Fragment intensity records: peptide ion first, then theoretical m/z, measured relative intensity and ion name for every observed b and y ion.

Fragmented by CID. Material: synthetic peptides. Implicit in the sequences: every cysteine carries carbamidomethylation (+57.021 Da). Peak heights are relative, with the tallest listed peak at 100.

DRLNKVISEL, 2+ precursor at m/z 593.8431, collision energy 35
261.145 | 5 = y2; 272.135 | 5 = b2; 314.182 | 2 = b5^2; 348.177 | 16 = y3; 363.716 | 4 = b6^2; 385.219 | 4 = b3; 420.259 | 12 = b7^2; 458.279 | 8 = y8^2; 461.261 | 13 = y4; 499.262 | 15 = b4;
528.296 | 64 = b9^2; 536.330 | 100 = y9^2; 560.329 | 12 = y5; 627.357 | 20 = b5; 688.424 | 4 = y6; 726.426 | 41 = b6; 802.467 | 2 = y7; 839.510 | 86 = b7; 915.551 | 4 = y8; 926.542 | 12 = b8;
1055.584 | 5 = b9

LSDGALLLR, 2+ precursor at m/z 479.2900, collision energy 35
175.119 | 7 = y1; 201.123 | 29 = b2; 288.203 | 27 = y2; 293.208 | 1 = y5^2; 316.150 | 9 = b3; 321.719 | 1 = y6^2; 373.172 | 4 = b4; 401.287 | 40 = y3; 444.209 | 20 = b5; 514.371 | 56 = y4;
557.293 | 16 = b6; 585.408 | 13 = y5; 642.430 | 34 = y6; 670.377 | 13 = b7; 757.457 | 100 = y7; 783.461 | 8 = b8; 844.489 | 28 = y8

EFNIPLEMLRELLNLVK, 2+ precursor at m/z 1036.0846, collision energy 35
359.265 | 9 = y3; 391.161 | 24 = b3; 473.308 | 14 = y4; 504.245 | 14 = b4; 549.356 | 3 = y9^2; 586.392 | 19 = y5; 601.298 | 1 = b5; 679.397 | 5 = y11^2; 699.476 | 4 = y6; 714.382 | 5 = b6;
735.939 | 10 = y12^2; 743.392 | 12 = b12^2; 784.466 | 42 = y13^2; 799.934 | 9 = b13^2; 828.519 | 11 = y7; 841.008 | 8 = y14^2; 843.425 | 11 = b7; 856.956 | 24 = b14^2; 898.029 | 8 = y15^2; 913.498 | 43 = b15^2;
963.032 | 22 = b16^2; 971.563 | 39 = y16^2; 974.465 | 9 = b8; 984.620 | 16 = y8; 1087.549 | 3 = b9; 1097.704 | 8 = y9; 1228.745 | 27 = y10; 1243.650 | 7 = b10; 1357.787 | 6 = y11; 1372.693 | 9 = b11;
1470.871 | 8 = y12; 1485.777 | 15 = b12; 1567.924 | 100 = y13; 1598.861 | 29 = b13; 1681.008 | 1 = y14; 1712.904 | 14 = b14; 1825.988 | 17 = b15; 1925.057 | 11 = b16; 1942.119 | 1 = y16

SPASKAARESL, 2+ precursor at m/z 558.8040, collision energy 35
185.092 | 6 = b2; 219.134 | 1 = y2; 256.129 | 20 = b3; 288.161 | 1 = y5^2; 307.169 | 8 = b7^2; 323.680 | 3 = y6^2; 343.161 | 9 = b4; 385.219 | 8 = b8^2; 387.727 | 9 = y7^2; 431.243 | 18 = y8^2;
449.741 | 49 = b9^2; 466.762 | 65 = y9^2; 471.256 | 34 = b5; 493.257 | 27 = b10^2; 504.278 | 13 = y4; 515.288 | 67 = y10^2; 575.315 | 30 = y5; 613.330 | 2 = b7; 646.352 | 100 = y6; 769.432 | 4 = b8;
774.447 | 38 = y7; 861.479 | 67 = y8; 898.474 | 3 = b9; 932.516 | 20 = y9; 985.506 | 2 = b10

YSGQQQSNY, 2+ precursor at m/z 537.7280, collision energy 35
182.081 | 74 = y1; 251.103 | 11 = b2; 296.124 | 17 = y2; 308.124 | 3 = b3; 383.156 | 71 = y3; 436.183 | 41 = b4; 511.215 | 91 = y4; 564.241 | 57 = b5; 639.273 | 51 = y5; 692.300 | 100 = b6;
767.332 | 5 = y6; 779.332 | 29 = b7; 824.353 | 8 = y7; 893.375 | 90 = b8; 911.385 | 2 = y8

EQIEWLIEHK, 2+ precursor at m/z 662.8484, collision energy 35
258.108 | 18 = b2; 284.172 | 23 = y2; 320.195 | 1 = y5^2; 371.193 | 6 = b3; 413.214 | 39 = y3; 413.235 | 39 = y6^2; 477.756 | 5 = y7^2; 500.235 | 6 = b4; 526.298 | 66 = y4; 534.298 | 26 = y8^2;
589.796 | 16 = b9^2; 598.327 | 8 = y9^2; 639.382 | 80 = y5; 686.314 | 7 = b5; 799.398 | 20 = b6; 825.462 | 100 = y6; 912.483 | 16 = b7; 954.504 | 88 = y7; 1041.525 | 10 = b8; 1067.588 | 68 = y8;
1178.584 | 16 = b9

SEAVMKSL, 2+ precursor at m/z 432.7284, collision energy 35
132.102 | 3 = y1; 217.082 | 56 = b2; 219.134 | 15 = y2; 288.119 | 25 = b3; 289.173 | 3 = y5^2; 323.665 | 1 = b6^2; 324.691 | 2 = y6^2; 347.229 | 10 = y3; 367.181 | 5 = b7^2; 387.187 | 23 = b4;
389.212 | 2 = y7^2; 478.269 | 46 = y4; 518.228 | 10 = b5; 577.338 | 29 = y5; 646.323 | 13 = b6; 648.375 | 100 = y6; 733.355 | 12 = b7; 777.417 | 1 = y7

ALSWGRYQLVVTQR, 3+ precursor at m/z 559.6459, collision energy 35
175.119 | 1 = y1; 185.128 | 5 = b2; 252.150 | 1 = y4^2; 272.160 | 3 = b3; 301.685 | 2 = y5^2; 303.178 | 2 = y2; 358.227 | 1 = y6^2; 404.225 | 13 = y3; 422.256 | 2 = y7^2; 458.240 | 2 = b4;
481.746 | 6 = b8^2; 503.294 | 34 = y4; 515.261 | 1 = b5; 538.288 | 25 = b9^2; 581.838 | 1 = y9^2; 587.822 | 27 = b10^2; 602.362 | 16 = y5; 610.349 | 29 = y10^2; 637.356 | 9 = b11^2; 671.362 | 1 = b6;
687.880 | 1 = b12^2; 703.389 | 18 = y11^2; 715.446 | 7 = y6; 746.905 | 100 = y12^2; 751.909 | 2 = b13^2; 834.426 | 1 = b7; 843.505 | 1 = y7; 962.484 | 2 = b8; 1006.568 | 1 = y8; 1075.568 | 2 = b9;
1174.637 | 1 = b10; 1273.705 | 1 = b11

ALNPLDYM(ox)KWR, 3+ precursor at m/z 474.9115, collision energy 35
175.119 | 1 = y1; 181.103 | 1 = y2^2; 185.128 | 28 = b2; 245.150 | 1 = y3^2; 299.171 | 19 = b3; 361.198 | 1 = y2; 396.224 | 2 = b4; 400.200 | 7 = y5^2; 489.293 | 1 = y3; 509.308 | 1 = b5;
514.255 | 3 = y7^2; 562.781 | 100 = y8^2; 624.335 | 4 = b6; 636.329 | 1 = y4; 676.345 | 7 = y10^2; 799.392 | 1 = y5; 914.419 | 1 = y6; 1027.503 | 1 = y7; 1062.529 | 1 = b9

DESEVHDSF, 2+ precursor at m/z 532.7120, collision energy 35
166.086 | 20 = y1; 245.077 | 29 = b2; 253.106 | 4 = y4^2; 253.118 | 4 = y2; 332.109 | 7 = b3; 349.143 | 1 = b6^2; 367.161 | 8 = y6^2; 368.145 | 10 = y3; 406.656 | 3 = b7^2; 410.677 | 5 = y7^2;
450.173 | 100 = b8^2; 461.151 | 10 = b4; 475.199 | 53 = y8^2; 505.204 | 30 = y4; 560.220 | 4 = b5; 604.273 | 18 = y5; 697.279 | 9 = b6; 733.315 | 11 = y6; 812.306 | 2 = b7; 820.347 | 61 = y7;
899.338 | 38 = b8; 949.390 | 1 = y8

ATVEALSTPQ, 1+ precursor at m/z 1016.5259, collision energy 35
345.177 | 1 = y3; 401.203 | 2 = b4; 432.209 | 1 = y4; 472.240 | 3 = b5; 545.293 | 3 = y5; 585.324 | 30 = b6; 616.330 | 4 = y6; 672.356 | 11 = b7; 745.373 | 8 = y7; 773.404 | 100 = b8;
844.441 | 1 = y8; 870.457 | 4 = b9; 945.489 | 1 = y9

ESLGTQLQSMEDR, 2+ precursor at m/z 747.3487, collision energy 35
217.082 | 1 = b2; 290.146 | 8 = y2; 330.166 | 1 = b3; 383.163 | 1 = y6^2; 387.187 | 1 = b4; 419.188 | 20 = y3; 488.235 | 2 = b5; 503.735 | 1 = y8^2; 550.229 | 18 = y4; 554.259 | 6 = y9^2;
582.769 | 12 = y10^2; 616.294 | 6 = b6; 637.261 | 85 = y5; 639.311 | 59 = y11^2; 682.827 | 6 = y12^2; 729.378 | 100 = b7; 765.320 | 56 = y6; 857.436 | 12 = b8; 878.404 | 51 = y7; 944.468 | 3 = b9;
1006.462 | 33 = y8; 1075.509 | 3 = b10; 1107.510 | 12 = y9; 1164.531 | 24 = y10; 1204.551 | 3 = b11; 1277.615 | 1 = y11; 1319.578 | 3 = b12; 1364.647 | 1 = y12

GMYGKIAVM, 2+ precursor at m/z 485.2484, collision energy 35
150.058 | 21 = y1; 189.069 | 14 = b2; 249.127 | 16 = y2; 269.128 | 1 = b5^2; 281.175 | 1 = y5^2; 320.164 | 4 = y3; 325.670 | 1 = b6^2; 352.133 | 11 = b3; 361.189 | 1 = b7^2; 391.217 | 38 = y7^2;
409.154 | 2 = b4; 410.723 | 24 = b8^2; 433.248 | 4 = y4; 456.738 | 4 = y8^2; 537.249 | 3 = b5; 561.343 | 3 = y5; 618.364 | 35 = y6; 650.333 | 4 = b6; 721.370 | 26 = b7; 781.428 | 66 = y7;
820.439 | 100 = b8